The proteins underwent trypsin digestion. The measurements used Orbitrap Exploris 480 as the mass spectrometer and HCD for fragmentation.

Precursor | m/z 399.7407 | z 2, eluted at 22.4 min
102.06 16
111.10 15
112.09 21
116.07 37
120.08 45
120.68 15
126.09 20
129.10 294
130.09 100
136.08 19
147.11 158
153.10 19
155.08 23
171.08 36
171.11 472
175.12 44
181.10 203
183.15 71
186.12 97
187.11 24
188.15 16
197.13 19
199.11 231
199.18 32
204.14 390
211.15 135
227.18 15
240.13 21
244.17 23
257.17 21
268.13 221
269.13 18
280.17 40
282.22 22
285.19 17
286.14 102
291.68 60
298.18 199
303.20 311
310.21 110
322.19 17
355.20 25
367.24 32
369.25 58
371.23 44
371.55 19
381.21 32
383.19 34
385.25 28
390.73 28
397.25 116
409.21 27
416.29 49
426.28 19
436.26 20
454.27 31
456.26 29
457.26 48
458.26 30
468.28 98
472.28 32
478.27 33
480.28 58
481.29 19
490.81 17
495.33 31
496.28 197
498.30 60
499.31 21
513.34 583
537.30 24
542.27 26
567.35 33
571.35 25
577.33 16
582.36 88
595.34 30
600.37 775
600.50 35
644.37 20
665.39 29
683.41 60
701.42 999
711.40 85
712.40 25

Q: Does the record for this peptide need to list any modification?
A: Negative.

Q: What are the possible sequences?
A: PTSPLVGK
Conf.: almost certain

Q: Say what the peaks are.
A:
129.10 → y1-H2O
130.09 → y1-NH3
147.11 → y1
171.11 → a2
181.10 → b2-H2O
183.15 → internal PL-CO
186.12 → y2-H2O
187.11 → y2-NH3
199.11 → b2
204.14 → y2
211.15 → internal PL
257.17 → y5(2+)
268.13 → b3-H2O
280.17 → internal SPL-H2O
285.19 → y3-H2O
286.14 → b3
291.68 → y6-H2O(2+)
298.18 → internal SPL
303.20 → y3
310.21 → internal PLV
355.20 → a4
367.24 → internal PLVG
383.19 → b4
397.25 → internal SPLV
416.29 → y4
468.28 → a5
478.27 → b5-H2O
496.28 → b5
513.34 → y5
567.35 → a6
582.36 → y6-H2O
595.34 → b6
600.37 → y6
683.41 → y7-H2O
701.42 → y7

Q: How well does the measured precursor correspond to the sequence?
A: Calculated m/z: 399.7396; error: +2.7 ppm.

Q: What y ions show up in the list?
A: y1, y2, y3, y4, y5, y6 and y7.

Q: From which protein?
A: GntR family transcriptional regulator (GFC01_15280, A0A6N7IU62, Desulfofundulus thermobenzoicus), residues 142 to 149 (not unique: other genes encoding it, 1).